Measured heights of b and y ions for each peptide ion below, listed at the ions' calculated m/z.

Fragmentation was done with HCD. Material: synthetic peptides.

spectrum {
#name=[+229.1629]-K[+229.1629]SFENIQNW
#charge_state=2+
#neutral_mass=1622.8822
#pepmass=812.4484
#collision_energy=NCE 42
mz;Relative;assignment
205.097;600;y1
319.140;300;y2
475.789;6099;b4^2
532.811;10000;b5^2
587.428;1801;b1
589.353;1200;b6^2
653.382;600;b7^2
674.460;800;b2
821.529;500;b3
950.571;1200;b4
1064.614;3101;b5
1177.698;200;b6
}

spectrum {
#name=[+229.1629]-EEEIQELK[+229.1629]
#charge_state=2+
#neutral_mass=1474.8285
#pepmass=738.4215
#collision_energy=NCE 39
mz;Relative;assignment
359.213;4099;b1
376.276;6299;y1
488.255;3999;b2
489.360;4299;y2
617.298;10000;b3
618.402;2400;y3
730.382;4299;b4
746.461;2500;y4
858.441;3201;b5
859.545;800;y5
987.483;3501;b6
1100.567;1100;b7
1117.630;700;y7
}

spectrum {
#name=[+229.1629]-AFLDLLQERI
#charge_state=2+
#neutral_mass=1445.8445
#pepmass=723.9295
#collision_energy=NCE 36
mz;Relative;assignment
132.102;100;y1
288.203;2000;y2
301.207;3301;b1
417.246;400;y3
448.276;2000;b2
545.304;600;y4
561.360;1200;b3
658.388;4600;y5
676.387;10000;b4
771.472;7402;y6
789.471;4900;b5
886.499;1700;y7
902.555;3301;b6
999.583;1300;y8
1030.613;1300;b7
1146.652;2600;y9
1159.656;1200;b8
}

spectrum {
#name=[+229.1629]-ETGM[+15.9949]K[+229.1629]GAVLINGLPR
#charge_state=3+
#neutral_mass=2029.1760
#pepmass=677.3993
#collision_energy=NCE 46
mz;Relative;assignment
175.119;8823;y1
272.172;10000;y2
359.213;9609;b1
385.256;1372;y3
442.277;4119;y4
460.260;2942;b2
517.282;3726;b3
539.802;588;b6^2
556.320;3726;y5
575.321;3530;b7^2
624.855;2744;b8^2
669.404;3726;y6
681.397;1177;b9^2
683.940;3333;y11^2
782.488;4119;y7
881.557;2744;y8
952.594;2157;y9
1009.615;6274;y10
}

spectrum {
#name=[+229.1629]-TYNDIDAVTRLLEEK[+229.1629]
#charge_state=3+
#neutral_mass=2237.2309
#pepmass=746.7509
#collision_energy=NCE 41
mz;Relative;assignment
331.218;3201;b1
376.276;7402;y1
494.281;1600;b2
505.318;3401;y2
508.819;500;y6^2
559.343;600;y7^2
608.324;1600;b3
608.877;400;y8^2
634.361;3601;y3
644.395;10000;y9^2
689.862;1000;b10^2
701.909;600;y10^2
723.351;8701;b4
758.451;3799;y11^2
802.946;300;b12^2
815.964;400;y12^2
836.435;1300;b5
860.529;2700;y5
867.467;700;b13^2
872.986;900;y13^2
931.989;600;b14^2
951.462;7700;b6
954.517;1300;y14^2
1022.499;3201;b7
1121.568;1200;b8
1222.615;500;b9
1402.810;400;y10
}

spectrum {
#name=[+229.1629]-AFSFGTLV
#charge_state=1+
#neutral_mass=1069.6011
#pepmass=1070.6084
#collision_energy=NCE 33
mz;Relative;assignment
231.170;500;y2
301.207;8101;b1
448.276;8301;b2
535.308;8701;b3
682.376;5098;b4
739.398;6499;b5
840.445;10000;b6
953.529;5098;b7
}

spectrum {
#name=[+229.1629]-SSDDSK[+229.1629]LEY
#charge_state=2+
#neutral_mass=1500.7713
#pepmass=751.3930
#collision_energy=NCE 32
mz;Relative;assignment
317.202;1600;b1
404.234;700;b2
519.261;5898;b3
539.793;4500;b6^2
596.335;3799;b7^2
634.288;10000;b4
660.856;7998;b8^2
721.320;1500;b5
781.466;1100;y4
868.498;7100;y5
983.525;3501;y6
1098.552;900;y7
1185.584;2100;y8
}

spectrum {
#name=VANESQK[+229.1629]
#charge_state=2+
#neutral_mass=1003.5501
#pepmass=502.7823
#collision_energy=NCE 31
mz;Relative;assignment
171.113;2200;b2
285.156;2000;b3
376.276;4900;y1
414.198;600;b4
417.730;400;y5^2
504.334;4800;y2
591.366;10000;y3
720.409;3201;y4
834.452;1600;y5
905.489;400;y6
}

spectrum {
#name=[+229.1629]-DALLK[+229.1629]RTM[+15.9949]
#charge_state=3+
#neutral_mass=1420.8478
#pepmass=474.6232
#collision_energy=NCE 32
mz;Relative;assignment
166.053;1285;y1
267.101;1143;y2
345.197;3286;b1
416.234;3572;b2
500.334;10000;b5^2
503.818;286;y6^2
529.318;5571;b3
539.336;3713;y7^2
628.908;1000;b7^2
642.402;857;b4
}